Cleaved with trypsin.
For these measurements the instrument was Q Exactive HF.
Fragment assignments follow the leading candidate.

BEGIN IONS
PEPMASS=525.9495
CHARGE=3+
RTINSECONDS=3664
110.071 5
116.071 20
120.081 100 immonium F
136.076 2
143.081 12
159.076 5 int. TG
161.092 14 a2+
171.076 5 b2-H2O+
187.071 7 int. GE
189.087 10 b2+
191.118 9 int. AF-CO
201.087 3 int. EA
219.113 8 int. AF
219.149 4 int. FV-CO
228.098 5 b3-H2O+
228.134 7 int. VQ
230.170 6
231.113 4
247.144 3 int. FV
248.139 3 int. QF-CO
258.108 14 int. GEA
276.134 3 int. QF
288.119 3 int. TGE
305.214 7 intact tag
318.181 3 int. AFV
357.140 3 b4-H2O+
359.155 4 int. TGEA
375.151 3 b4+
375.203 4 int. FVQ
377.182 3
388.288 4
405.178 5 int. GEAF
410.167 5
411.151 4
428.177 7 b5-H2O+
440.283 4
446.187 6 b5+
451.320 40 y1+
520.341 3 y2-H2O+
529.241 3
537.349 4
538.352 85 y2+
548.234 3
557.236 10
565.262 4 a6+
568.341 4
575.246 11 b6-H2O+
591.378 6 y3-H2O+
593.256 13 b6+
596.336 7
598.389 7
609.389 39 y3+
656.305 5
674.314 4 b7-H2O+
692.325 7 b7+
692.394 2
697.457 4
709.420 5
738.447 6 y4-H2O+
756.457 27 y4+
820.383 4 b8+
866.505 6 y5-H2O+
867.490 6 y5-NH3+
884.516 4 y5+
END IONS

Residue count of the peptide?
Number of residues: 12.

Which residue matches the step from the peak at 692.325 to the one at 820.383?
Taking the difference yields 128.058, in agreement with glutamine (Q), residue mass 128.059.

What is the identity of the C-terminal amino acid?
Lysine, K.

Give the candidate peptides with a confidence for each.
STGEAFVQFASK(tmtpro) - high

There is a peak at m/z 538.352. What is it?
m/z 538.352 corresponds to y2+, i.e. the last 2 residues (SK), charge 1+.

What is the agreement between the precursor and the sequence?
That is an error of +0.1 ppm, since the calculated m/z is 525.9494.